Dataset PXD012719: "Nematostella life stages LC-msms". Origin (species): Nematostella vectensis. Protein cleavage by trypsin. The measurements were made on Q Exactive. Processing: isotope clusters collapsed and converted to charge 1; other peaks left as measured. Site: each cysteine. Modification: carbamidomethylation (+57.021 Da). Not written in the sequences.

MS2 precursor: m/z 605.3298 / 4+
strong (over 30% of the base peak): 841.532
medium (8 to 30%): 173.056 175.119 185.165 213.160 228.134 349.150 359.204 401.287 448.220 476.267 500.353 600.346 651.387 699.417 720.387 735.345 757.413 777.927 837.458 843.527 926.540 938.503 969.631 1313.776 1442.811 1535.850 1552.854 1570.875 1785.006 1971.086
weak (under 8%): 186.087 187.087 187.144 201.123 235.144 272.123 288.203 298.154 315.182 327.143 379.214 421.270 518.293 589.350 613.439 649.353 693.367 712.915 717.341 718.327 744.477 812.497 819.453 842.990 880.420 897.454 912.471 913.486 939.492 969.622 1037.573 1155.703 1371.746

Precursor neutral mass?
With 1.00728 as the proton mass, (m/z − 1.00728) × 4 = 2417.290 Da.

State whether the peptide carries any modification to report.
No, nothing to report.

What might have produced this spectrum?
NAYVWTLQEGTWKPMLVILR
Reliability: 0.99
Next best: -

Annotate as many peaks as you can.
175.119 [y1]; 185.165 [internal LV-CO]; 186.087 [b2]; 213.160 [internal LV]; 288.203 [y2]; 315.182 [internal WK]; 349.150 [b3]; 401.287 [y3]; 421.270 [y7++]; 448.220 [b4]; 500.353 [y4]; 518.293 [y17++++]; 613.439 [y5]; 717.341 [b6-H2O]; 735.345 [b6]; 744.477 [y6]; 841.532 [y7]; 969.631 [y8]; 1155.703 [y9]; 1313.776 [y11]; 1442.811 [y12]; 1552.854 [y13-H2O]; 1570.875 [y13]; 1785.006 [y15]; 1971.086 [y16]